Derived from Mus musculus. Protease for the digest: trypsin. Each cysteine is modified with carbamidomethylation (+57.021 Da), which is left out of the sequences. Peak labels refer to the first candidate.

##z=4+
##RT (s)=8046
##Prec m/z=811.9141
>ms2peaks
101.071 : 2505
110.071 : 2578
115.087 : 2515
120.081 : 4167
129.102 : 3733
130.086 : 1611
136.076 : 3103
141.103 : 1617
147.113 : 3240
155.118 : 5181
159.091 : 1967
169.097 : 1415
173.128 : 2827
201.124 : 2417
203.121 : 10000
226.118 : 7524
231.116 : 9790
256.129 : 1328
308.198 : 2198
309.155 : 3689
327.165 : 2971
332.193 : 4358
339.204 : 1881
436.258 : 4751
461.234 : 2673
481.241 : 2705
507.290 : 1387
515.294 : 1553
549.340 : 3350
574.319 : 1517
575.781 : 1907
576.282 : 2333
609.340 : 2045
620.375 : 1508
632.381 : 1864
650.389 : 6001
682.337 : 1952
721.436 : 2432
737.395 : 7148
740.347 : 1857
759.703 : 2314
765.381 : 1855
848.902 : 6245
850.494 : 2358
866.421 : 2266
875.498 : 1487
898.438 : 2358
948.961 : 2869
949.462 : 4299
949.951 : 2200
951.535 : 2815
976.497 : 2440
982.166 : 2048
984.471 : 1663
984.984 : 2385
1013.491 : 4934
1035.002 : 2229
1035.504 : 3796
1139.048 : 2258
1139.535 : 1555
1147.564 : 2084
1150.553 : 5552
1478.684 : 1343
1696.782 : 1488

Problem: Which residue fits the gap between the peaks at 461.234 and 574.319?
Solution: They sit 113.085 apart, and that matches leucine or isoleucine (L/I) (residue mass 113.084).

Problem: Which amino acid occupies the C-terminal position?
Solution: Lysine, symbol K.

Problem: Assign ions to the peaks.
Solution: {"y1": 147.113, "y3": 332.193, "y4": 461.234, "y5": 574.319, "y7": 866.421, "y8": 1013.491, "y9": 1150.553, "y9++": 575.781, "y11++": 682.337, "y12": 1478.684, "y14": 1696.782, "y14++": 848.902, "y15++": 898.438, "y16++": 948.961, "y17++": 984.471, "y18++": 1035.002, "y20++": 1147.564, "y20+++": 765.381, "b2": 231.116, "b6": 609.340, "b7": 737.395, "b8": 850.494, "b9": 951.535, "y1-H2O": 129.102, "y1-NH3": 130.086, "y20-NH3++": 1139.048, "a2": 203.121, "AP-CO internal": 141.103, "AP internal": 169.097, "TV-CO internal": 173.128, "TV internal": 201.124, "PQ internal": 226.118, "PPL internal": 308.198, "TPQ-H2O internal": 309.155, "TPQ internal": 327.165, "PLQ internal": 339.204, "PPLQ internal": 436.258, "PPLQI internal": 549.340, "PPLQIT internal": 650.389, "imm Q": 101.071, "imm H": 110.071, "imm F": 120.081, "imm Y": 136.076, "y9++ iso1": 576.282, "y16++ iso1": 949.462, "y18++ iso1": 1035.504}

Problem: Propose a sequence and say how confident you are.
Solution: VMAPPLQITPQTATVAFDNVHFEYIEGQK, firm

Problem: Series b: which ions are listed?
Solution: b2, b6, b7, b8 and b9.